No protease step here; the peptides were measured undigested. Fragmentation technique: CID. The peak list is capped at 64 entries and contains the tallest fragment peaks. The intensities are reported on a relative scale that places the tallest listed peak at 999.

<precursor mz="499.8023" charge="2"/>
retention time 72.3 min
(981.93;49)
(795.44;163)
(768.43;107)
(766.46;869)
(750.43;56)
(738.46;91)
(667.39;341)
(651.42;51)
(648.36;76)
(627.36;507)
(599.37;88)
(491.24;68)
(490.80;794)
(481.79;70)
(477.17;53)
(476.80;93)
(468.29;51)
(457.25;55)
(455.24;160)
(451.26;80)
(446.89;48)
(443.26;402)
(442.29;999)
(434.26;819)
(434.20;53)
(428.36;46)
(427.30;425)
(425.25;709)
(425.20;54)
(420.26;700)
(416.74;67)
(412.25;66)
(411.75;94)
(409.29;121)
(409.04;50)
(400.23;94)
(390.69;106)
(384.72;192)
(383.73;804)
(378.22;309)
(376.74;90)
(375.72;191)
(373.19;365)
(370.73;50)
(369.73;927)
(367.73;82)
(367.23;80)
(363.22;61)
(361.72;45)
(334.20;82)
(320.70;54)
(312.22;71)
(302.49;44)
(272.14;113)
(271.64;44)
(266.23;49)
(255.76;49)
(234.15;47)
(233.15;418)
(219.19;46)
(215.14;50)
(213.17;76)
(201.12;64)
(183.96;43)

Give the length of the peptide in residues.
9 residues in total.

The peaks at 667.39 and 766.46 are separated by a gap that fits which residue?
The match is valine (V): gap 99.07, residue mass 99.07.

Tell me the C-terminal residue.
Leucine or isoleucine (L/I)

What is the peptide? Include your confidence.
DRKGPLVTL, probability 99%

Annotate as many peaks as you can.
442.29 -> y8++, 766.46 -> b7+, 434.26 -> b8++, 383.73 -> b7++, 490.80 -> precursor-H2O++, 425.25 -> b8-H2O++, 233.15 -> y2+, 667.39 -> b6+, 272.14 -> b2+, 400.23 -> b3+, 738.46 -> a7+, 599.37 -> y6+, 334.20 -> b6++, 367.23 -> internal-GPLV, 201.12 -> internal-VT, 457.25 -> b4+, 215.14 -> y2-H2O+

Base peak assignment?
m/z 442.29 is identified as y8++, representing the last 8 residues (RKGPLVTL), charge 2+.

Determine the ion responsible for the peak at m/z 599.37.
It is y6+ at m/z 599.37: the last 6 residues (GPLVTL), charge 1+.

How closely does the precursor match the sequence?
The calculated m/z equals 499.8033; accordingly, the error equals -2.0 ppm.